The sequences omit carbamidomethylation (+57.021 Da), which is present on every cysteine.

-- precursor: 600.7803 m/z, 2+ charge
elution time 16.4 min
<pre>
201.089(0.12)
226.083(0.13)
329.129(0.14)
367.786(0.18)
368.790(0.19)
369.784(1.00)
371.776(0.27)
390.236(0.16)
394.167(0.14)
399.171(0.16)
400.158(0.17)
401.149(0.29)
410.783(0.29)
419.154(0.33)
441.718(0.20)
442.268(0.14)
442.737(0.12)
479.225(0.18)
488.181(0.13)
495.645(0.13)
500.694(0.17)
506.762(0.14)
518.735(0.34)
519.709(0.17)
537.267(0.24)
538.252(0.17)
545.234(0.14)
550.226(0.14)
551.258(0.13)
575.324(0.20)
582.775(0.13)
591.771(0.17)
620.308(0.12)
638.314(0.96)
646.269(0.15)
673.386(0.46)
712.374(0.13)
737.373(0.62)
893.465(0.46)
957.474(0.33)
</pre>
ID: ENGYVTM[Oxidation]SVGK, probability 0.99
Modified residues: oxidation on M7 | Calculated monoisotopic mass: 1199.5492 Da | Share of listed intensity explained: 42% | Bond coverage: 5 of 10 | Protein: Iduronate 2-sulfatase (IDS, A0AAA9SE69) | Order not shown by the fragments: E1-N2, G3-Y4, S8-K11
Matched peaks: 226.083 b2-18 | 390.236 y4 | 441.718 y8-18^2 | 537.267 y5 | 545.234 b5-18 | 591.771 precursor-18^2 | 620.308 y6-18 | 638.314 y6 | 646.269 b6-18 | 673.386 y7-64 | 737.373 y7 | 893.465 y9-64 | 957.474 y9

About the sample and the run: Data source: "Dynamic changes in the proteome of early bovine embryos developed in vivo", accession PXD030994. organism=Bos taurus. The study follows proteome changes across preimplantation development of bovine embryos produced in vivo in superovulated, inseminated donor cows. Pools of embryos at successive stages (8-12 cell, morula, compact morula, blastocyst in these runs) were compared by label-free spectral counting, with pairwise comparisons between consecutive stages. The peptides come from proteins digested with trypsin. The measurements were made on timsTOF Pro.